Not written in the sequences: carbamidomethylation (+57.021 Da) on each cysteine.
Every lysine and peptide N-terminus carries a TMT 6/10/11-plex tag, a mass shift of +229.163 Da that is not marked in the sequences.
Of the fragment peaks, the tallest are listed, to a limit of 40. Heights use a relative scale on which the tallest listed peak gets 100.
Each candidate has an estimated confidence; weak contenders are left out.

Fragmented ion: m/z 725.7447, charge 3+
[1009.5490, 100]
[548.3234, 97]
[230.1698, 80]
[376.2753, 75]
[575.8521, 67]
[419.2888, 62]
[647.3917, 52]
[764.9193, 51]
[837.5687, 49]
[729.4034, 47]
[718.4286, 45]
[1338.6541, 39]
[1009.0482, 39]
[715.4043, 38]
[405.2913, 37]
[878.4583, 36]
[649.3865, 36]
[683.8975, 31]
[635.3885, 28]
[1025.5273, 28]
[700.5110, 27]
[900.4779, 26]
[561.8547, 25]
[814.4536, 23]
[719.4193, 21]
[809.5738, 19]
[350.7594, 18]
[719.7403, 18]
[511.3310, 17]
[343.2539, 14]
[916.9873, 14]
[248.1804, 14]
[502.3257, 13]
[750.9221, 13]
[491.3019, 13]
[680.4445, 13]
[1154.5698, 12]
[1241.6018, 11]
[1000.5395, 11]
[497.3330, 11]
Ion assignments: 376.2753 (y(1) +K), 491.3019 (y(2) +D), 548.3234 (y(3) +G), 647.3917 (y(4) +V), 718.4286 (y(5) +A), 878.4583 (y(6) +C), 1025.5273 (y(7) +F), 1154.5698 (y(8) +E), 1241.6018 (y(9) +S), 1338.6541 (y(10) +P), 916.9873 (y(12)(2+) +KH), 343.2539 (b(1) +I), 700.5110 (b(2) +K), 350.7594 (b(2)(2+)), 837.5687 (b(3) +H), 419.2888 (b(3)(2+)), 511.3310 (b(5)(2+) +PS), 575.8521 (b(6)(2+) +E), 649.3865 (b(7)(2+) +F), 729.4034 (b(8)(2+) +C), 764.9193 (b(9)(2+) +A), 814.4536 (b(10)(2+) +V), 900.4779 (b(12)(2+) +GD), 502.3257 (b(5)-H2O(2+)), 809.5738 (a(3)), 719.7403 (prec-H2O(3+)), 230.1698 (intact tag)
Ranking:
* IKHPSEFCAVGDK (0.99)
Backbone bonds with an ion: 12 of 12; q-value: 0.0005

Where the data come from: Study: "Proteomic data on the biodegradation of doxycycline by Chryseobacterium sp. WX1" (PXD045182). Material from Chryseobacterium sp. P567 was analysed. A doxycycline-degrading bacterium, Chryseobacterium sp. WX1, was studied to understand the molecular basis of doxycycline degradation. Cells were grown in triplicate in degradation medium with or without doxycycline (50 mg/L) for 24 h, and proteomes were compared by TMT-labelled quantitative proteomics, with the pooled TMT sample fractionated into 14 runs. The digest was prepared with trypsin. The mass spectrometer used was Orbitrap Exploris 480, with HCD as the fragmentation method.